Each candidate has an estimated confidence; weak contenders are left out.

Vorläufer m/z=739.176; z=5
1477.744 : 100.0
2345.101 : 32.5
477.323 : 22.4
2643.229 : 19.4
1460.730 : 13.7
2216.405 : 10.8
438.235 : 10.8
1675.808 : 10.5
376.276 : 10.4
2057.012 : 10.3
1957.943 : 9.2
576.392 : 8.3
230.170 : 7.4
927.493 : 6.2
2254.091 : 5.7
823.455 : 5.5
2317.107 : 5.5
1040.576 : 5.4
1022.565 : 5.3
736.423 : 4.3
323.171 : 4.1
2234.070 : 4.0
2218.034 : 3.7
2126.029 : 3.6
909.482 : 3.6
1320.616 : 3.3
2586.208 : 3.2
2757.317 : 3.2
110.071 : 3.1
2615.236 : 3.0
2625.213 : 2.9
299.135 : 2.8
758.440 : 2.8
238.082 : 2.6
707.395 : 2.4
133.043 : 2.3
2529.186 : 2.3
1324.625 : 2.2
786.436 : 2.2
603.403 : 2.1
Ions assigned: imm. H = 110.071; imm. C(cam) = 133.043; cleaved tag = 230.170; int(PSGG) = 299.135; y1 = 376.276; y2 = 477.323; y3 = 576.392; y4 = 736.423; y5 = 823.455; b10 = 1675.808; b13 = 1957.943; b14 = 2057.012; a16 = 2317.107; b16 = 2345.101; b18 = 2529.186; b19 = 2586.208; a20 = 2615.236; b20-H2O = 2625.213; b20 = 2643.229
Peptide matches:
* (tmt)-GMVC(cam)QEHSC(cam)K(tmt)PGQVC(cam)QPSGGILSC(cam)VTK(tmt) 0.90
Formula: C145[13C]12H262N41[15N]3O47S5
Monoisotopic mass: 3690.8381 Da
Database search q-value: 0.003
Protein match: IgGFc-binding protein (FCGBP, Q9Y6R7)

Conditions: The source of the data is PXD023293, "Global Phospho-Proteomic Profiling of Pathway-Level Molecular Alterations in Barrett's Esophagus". Sample from Homo sapiens. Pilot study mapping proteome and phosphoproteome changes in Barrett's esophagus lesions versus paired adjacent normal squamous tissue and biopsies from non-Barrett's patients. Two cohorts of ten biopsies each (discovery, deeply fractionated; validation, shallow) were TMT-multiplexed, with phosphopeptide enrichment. Experimental condition: material: esophageal biopsy; multiplexed: Barrett's esophagus, paired adjacent normal and non-Barrett's control biopsies. Enzyme: trypsin. The spectra were recorded on Q Exactive HF-X. The software merged each recognised isotope cluster into one peak at charge 1.